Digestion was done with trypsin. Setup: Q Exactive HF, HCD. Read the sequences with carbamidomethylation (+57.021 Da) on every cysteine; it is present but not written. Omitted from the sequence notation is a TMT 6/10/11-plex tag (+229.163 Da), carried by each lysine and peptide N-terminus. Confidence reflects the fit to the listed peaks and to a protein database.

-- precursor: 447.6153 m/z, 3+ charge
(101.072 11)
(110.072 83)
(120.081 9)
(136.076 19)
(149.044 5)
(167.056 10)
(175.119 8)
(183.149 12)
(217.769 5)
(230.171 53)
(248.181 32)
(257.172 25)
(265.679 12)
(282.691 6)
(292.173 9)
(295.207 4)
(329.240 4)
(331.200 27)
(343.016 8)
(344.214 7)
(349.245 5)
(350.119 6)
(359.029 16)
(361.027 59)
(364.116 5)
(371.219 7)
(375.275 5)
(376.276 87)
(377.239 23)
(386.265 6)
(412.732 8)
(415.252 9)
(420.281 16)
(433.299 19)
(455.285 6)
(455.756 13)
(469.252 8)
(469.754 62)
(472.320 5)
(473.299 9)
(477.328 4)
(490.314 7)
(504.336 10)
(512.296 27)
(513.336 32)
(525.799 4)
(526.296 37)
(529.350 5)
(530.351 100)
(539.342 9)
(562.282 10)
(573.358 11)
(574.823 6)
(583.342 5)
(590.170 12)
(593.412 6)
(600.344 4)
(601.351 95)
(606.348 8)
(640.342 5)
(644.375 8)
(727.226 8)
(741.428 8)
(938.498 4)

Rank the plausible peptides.
VGSQPLPGK
Estimated probability: 99%

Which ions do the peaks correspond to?
y3: 530.351
b4: 601.351
y1: 376.276
intact tag: 230.171
y2: 433.299
y3(2+): 265.679
a4: 573.358
imm(Q): 101.072
b3: 473.299
b3-18: 455.285
b2: 386.265
b4-18: 583.342
b1: 329.240